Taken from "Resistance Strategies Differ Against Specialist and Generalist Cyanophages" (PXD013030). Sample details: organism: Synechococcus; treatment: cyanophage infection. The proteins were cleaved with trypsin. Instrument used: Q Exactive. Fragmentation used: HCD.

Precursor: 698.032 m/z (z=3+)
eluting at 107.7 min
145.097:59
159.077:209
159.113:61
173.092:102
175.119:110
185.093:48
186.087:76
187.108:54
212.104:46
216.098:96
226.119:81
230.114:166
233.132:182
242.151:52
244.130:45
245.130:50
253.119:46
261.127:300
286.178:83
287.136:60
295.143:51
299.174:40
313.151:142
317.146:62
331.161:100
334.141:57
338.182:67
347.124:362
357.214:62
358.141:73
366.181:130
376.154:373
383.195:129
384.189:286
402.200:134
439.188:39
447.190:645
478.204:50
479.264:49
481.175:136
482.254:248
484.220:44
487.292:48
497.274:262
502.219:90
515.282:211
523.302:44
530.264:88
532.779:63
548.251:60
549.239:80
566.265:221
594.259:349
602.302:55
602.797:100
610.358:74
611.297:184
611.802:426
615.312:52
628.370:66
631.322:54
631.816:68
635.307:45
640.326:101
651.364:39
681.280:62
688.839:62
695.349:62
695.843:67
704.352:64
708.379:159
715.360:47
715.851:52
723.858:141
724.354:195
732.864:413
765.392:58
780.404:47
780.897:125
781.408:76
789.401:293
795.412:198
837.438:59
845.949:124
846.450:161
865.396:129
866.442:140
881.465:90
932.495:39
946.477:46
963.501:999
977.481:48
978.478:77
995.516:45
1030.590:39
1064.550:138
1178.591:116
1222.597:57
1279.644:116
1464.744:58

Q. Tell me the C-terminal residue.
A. It is arginine (R).

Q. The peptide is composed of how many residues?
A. 21 amino acid residues.

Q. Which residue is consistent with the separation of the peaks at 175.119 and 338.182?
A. Subtraction gives 163.063, which matches the residue mass of tyrosine (Y) (163.063).

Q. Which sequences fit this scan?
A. SAATALIGQTNTPASGGAK[Carbamidomethyl]YR
Assignment confidence: 90%
Also possible: -

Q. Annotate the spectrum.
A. int(AT-CO) 145.097, b2 159.077, int(AT) 173.092, y1 175.119, int(GQ) 186.087, b3-H2O 212.104, int(TN) 216.098, int(AAT-H2O) 226.119, b3 230.114, int(AAT) 244.130, int(TAL) 286.178, int(GQT) 287.136, int(IGQ) 299.174, b4-H2O 313.151, int(TNT) 317.146, b4 331.161, y2 338.182, int(ATAL) 357.214, b5-H2O 384.189, b5 402.200, y9^2 482.254, a6 487.292, b6-H2O 497.274, b6 515.282, y3 523.302, y10^2 532.779, b7-H2O 610.358, b7 628.370, y12-H2O^2 631.322, y12-NH3^2 631.816, y12^2 640.326, y5 651.364, y13-H2O^2 695.349, y13-NH3^2 695.843, y13^2 704.352, y6 708.379, y14-H2O^2 723.858, y14-NH3^2 724.354, y14^2 732.864, y15-H2O^2 780.404, y15-NH3^2 780.897, y15^2 789.401, y7 795.412, y16-NH3^2 837.438, y16^2 845.949, y16^2 M+1 846.450, y8 866.442, y17^2 881.465, y9-NH3 946.477, y9 963.501, y10 1064.550, y11 1178.591, y12 1279.644